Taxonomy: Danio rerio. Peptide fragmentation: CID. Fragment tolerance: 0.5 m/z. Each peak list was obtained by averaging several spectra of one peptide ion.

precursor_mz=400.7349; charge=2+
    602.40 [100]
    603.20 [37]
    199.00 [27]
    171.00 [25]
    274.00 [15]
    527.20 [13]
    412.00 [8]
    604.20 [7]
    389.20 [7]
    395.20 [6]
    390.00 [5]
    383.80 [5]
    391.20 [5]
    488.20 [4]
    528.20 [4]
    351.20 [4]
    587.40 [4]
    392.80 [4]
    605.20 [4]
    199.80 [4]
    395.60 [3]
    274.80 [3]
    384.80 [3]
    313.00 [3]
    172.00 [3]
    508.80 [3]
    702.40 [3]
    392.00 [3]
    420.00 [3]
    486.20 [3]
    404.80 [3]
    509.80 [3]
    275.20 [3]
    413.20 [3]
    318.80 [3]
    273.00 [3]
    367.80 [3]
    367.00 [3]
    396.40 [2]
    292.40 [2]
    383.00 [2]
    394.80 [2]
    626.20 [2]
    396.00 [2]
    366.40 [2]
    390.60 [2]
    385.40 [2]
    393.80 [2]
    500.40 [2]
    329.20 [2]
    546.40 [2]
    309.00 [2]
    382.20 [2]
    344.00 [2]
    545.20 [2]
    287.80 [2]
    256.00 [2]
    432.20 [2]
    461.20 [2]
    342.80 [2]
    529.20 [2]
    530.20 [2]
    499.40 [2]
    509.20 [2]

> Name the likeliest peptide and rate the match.
VVGGVDVR
Match probability: 99%

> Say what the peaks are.
y6 at 602.40, b2 at 199.00, a2 at 171.00, y2 at 274.00, b6 at 527.20, y3 at 389.20, y4 at 488.20, b4 at 313.00, b7 at 626.20

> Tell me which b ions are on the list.
b2, b4, b6 and b7.